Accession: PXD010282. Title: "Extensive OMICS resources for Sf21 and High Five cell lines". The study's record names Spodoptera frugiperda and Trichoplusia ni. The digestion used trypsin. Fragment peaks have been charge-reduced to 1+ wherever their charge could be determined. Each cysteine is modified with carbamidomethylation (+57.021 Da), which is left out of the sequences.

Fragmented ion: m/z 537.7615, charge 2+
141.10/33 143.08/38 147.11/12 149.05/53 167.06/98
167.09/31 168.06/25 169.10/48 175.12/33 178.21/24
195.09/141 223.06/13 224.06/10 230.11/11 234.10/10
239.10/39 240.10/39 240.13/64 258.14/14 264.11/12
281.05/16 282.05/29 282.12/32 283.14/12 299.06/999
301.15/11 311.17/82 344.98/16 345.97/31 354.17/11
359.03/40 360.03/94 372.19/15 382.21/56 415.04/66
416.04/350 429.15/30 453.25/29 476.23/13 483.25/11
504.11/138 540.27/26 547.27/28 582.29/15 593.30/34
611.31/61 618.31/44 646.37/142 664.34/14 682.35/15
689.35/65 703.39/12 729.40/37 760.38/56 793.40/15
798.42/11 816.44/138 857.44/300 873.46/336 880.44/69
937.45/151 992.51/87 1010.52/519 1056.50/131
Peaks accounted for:
167.09: a2
175.12: y1
195.09: b2
264.11: b3-H2O
282.12: b3
429.15: b4
646.37: y5
729.40: y6-CH4SO
793.40: y6
816.44: y7-CH4SO
873.46: y8-CH4SO
880.44: y7
937.45: y8
Potential peptides: {"HGSM[Oxidation]PFNLR": "90%"}
Modified residues: oxidation on M4
Molecular formula: C46H71N15O13S
Calculated monoisotopic mass: 1073.5076 Da
Precursor mass error: +0.7 ppm
Bonds covered: 5 of 8
Order taken from the database: P5-L8